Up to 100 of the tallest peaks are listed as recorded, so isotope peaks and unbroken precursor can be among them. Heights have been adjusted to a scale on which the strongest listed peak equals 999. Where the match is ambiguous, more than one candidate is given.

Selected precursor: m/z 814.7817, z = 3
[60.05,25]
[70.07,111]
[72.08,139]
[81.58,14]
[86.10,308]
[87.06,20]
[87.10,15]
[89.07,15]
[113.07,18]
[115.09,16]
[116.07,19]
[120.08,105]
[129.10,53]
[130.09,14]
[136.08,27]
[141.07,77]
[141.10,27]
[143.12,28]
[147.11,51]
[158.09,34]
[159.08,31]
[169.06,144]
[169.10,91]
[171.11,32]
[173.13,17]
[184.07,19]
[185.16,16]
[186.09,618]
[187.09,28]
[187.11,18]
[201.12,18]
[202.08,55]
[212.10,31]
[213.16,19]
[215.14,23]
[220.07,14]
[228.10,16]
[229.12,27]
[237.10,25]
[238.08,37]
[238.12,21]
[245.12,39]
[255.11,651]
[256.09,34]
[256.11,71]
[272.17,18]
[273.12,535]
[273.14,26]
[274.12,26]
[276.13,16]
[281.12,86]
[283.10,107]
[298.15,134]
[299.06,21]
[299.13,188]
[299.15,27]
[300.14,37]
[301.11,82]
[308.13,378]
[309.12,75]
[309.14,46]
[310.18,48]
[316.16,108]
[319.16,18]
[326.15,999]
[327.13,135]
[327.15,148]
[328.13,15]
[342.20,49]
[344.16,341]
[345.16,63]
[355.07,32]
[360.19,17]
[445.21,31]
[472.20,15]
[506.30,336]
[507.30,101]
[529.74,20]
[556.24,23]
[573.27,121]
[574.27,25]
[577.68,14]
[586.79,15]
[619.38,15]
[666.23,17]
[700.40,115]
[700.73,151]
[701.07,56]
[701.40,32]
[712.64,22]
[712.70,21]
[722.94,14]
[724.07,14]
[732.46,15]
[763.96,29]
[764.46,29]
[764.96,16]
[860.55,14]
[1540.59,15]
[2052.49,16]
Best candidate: ANSAPAEFQPLDLLDKLIPVYK (high)
Formula: C114H180N26O33
Monoisotopic mass: 2441.3206 Da
Error: +1.1 ppm
Share of listed intensity explained: 73%
Bond coverage: 10 of 21
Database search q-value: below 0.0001
Source protein: 5-methyltetrahydropteroyltriglutamate--homocysteine S-methyltransferase (CNAG_01890, J9VXF1)
Taxon: Cryptococcus neoformans
Neutral mass: 2441.323 Da
Assignments: b4-H2O 326.15 | b3-H2O 255.11 | b2 186.09 | b3 273.12 | b4 344.16 | y4 506.30 | immonium L/I 86.10 | b4-H2O 13C 327.15 | b2-NH3 169.06 | immonium V 72.08 | b4-NH3 327.13 | int. PAEFQ 573.27 | immonium P 70.07 | a4 316.16 | immonium F 120.08 | y4 13C 507.30 | int. AP 169.10 | int. SA-H2O 141.07 | b3-H2O 13C 256.11 | b4 13C 345.16 | int. NS 202.08 | y1-H2O 129.10 | y1 147.11 | int. LDL 342.20 | y2 310.18 | a3 245.12 | b3-NH3 256.09 | a2 158.09 | int. SA 159.08 | int. PAEF 445.21 | y13++ 763.96 | y13++ 13C 764.46 | b2 13C 187.09 | int. AP-CO 141.10 | int. LD 229.12 | immonium Y 136.08 | b3 13C 274.12 | int. PAEFQ 13C 574.27 | immonium S 60.05 | immonium N 87.06 | int. NS-H2O 184.07 | int. LD-CO 201.12 | int. PVY 360.19 | y13++ 13C2 764.96 | int. FQ 276.13 | immonium L/I 13C 87.10 | y5 619.38 | b4-NH3 13C 328.13 | y6 732.46 | y1-NH3 130.09 | y7 860.55 | y19+++ 724.07

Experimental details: Species: Cryptococcus neoformans VNI. Enzyme used for proteolysis: trypsin. The spectra were recorded on Q Exactive HF.